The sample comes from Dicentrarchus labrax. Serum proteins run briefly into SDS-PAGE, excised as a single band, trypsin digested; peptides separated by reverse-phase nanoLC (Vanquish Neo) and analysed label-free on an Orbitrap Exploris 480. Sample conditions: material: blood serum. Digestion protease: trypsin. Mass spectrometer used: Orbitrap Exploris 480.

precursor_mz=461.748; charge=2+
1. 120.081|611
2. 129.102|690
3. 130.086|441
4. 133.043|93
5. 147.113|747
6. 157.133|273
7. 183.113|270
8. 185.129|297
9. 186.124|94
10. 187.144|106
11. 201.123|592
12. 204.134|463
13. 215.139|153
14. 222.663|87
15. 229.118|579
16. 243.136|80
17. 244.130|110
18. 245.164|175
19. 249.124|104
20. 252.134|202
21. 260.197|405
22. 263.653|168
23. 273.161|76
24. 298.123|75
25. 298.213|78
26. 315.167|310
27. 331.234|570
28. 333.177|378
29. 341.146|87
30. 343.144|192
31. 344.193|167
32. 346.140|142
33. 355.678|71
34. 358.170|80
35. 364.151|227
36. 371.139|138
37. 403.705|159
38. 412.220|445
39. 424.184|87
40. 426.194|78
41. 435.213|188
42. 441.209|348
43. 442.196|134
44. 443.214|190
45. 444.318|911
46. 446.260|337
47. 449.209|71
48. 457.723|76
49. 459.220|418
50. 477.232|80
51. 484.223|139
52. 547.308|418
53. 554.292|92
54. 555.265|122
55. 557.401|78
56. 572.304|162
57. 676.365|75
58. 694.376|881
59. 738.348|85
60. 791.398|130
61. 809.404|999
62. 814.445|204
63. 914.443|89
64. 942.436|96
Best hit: IDFTLEGK 99%
Elemental formula: C42H67N9O14; Monoisotopic mass: 921.4807 Da; Bonds covered: 7 of 7; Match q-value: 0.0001; Source protein: Biotinidase (A0A8C4ELY3); Location: 469-476; Observed mass: 921.481 Da; Order not fixed by the main ion series: none
Fragment ions: 120.08 [imm. F], 129.10 [y1-H2O], 130.09 [y1-NH3], 147.11 [y1], 186.12 [y2-H2O], 187.14 [TL-CO internal], 201.12 [a2], 204.13 [y2], 215.14 [TL internal], 229.12 [b2], 249.12 [FT internal], 315.17 [y3-H2O], 333.18 [y3], 346.14 [DFT-H2O internal], 364.15 [DFT internal], 446.26 [y4], 459.22 [b4-H2O], 477.23 [b4], 547.31 [y5], 572.30 [b5-H2O], 676.37 [y6-H2O], 694.38 [y6], 791.40 [y7-H2O], 809.40 [y7]